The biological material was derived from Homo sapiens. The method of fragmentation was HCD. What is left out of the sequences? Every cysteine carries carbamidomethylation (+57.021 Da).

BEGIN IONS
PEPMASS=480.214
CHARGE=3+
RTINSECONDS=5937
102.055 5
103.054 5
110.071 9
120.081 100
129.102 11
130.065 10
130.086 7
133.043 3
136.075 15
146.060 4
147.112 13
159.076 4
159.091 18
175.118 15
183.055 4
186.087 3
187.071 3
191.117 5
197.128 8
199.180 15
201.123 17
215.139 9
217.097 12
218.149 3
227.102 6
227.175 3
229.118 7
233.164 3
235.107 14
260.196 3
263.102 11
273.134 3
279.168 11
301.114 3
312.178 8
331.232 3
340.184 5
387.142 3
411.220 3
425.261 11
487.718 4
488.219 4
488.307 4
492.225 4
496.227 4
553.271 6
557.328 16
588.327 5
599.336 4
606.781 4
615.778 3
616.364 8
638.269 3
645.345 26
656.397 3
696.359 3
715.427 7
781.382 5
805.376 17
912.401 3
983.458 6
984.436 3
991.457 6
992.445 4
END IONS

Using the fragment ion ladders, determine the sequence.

Precursor record: m/z 480.214 | charge 3+ | neutral mass 1437.620 Da.

Take water plus a proton (19.018) as the start and read the y series from the C-terminus:
y1 175.118: +156.100 = R
y2 312.178: +137.060 = H
y3 425.261: +113.083 = L/I
y4 588.327: +163.066 = Y
y5 645.345: +57.018 = G
y6 805.376: +160.031 = C(+57.02)
y7 991.457: +186.081 = W
From the end of the y ladder to the whole peptide (MH+): 447.17 = unidentified residues

These singly charged ions give only part of the sequence: [447.17]WCGYLHR. Each L may be isoleucine.

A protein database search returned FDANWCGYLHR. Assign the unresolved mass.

447.17 = FDAN (calculated 447.175)
The whole peptide comes to 1437.625 Da, against 1437.620 measured.

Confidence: firm, 99%
Peak identities: 120.081 [Imm-F]; 645.345 [y5]; 159.091 [Imm-W]; 805.376 [y6]; 175.118 [y1]; 136.075 [Imm-Y]; 235.107 [a2]; 263.102 [b2]; 425.261 [y3]; 110.071 [Imm-H]; 312.178 [y2]; 991.457 [y7]; 588.327 [y4]; 488.219 [y7-NH3 2+ M+1]; 487.718 [y7-NH3 2+]; 496.227 [y7 2+]; 159.076 [DA-CO internal]; 301.114 [DAN internal]; 187.071 [DA internal]; 133.043 [Imm-C(cam)]; 186.087 [AN internal]